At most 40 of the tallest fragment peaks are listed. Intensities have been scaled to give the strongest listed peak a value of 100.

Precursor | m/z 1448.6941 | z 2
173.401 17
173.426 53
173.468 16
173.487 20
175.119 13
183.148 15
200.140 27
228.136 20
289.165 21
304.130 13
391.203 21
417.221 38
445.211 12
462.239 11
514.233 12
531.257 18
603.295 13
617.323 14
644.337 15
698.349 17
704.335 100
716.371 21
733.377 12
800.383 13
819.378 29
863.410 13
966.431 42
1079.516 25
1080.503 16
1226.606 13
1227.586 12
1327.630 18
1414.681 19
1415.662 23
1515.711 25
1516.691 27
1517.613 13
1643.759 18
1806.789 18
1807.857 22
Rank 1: NLYGTLAM[Oxidation]PIYQTSTFIFDSAEQGGR
Chance of being right: 0.99
Next best: n/a
PTMs: oxidation on M8; Theoretical neutral mass: 2895.3749 Da; Backbone bonds with an ion: 13 of 25; Order not fixed by the main ion series: N1-L2, G4-A7, M8-Y11, T15-F16, F18-D19, S20-E22
Peak labels: y7 = 704.335, y9 = 966.431, y4 = 417.221, a2 = 200.140, y14 = 1515.711, y10 = 1079.516, b3 = 391.203, b7-NH3 = 716.371, y3 = 289.165, b2 = 228.136, y13 = 1414.681, b5-H2O = 531.257, y12 = 1327.630, y15 = 1643.759, b6-H2O = 644.337, b8-NH3 = 863.410, y1 = 175.119, b7 = 733.377

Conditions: The analysed material came from Fusobacterium nucleatum subsp. nucleatum ATCC 23726. The digesting enzyme was trypsin. Measured on Orbitrap Fusion (HCD).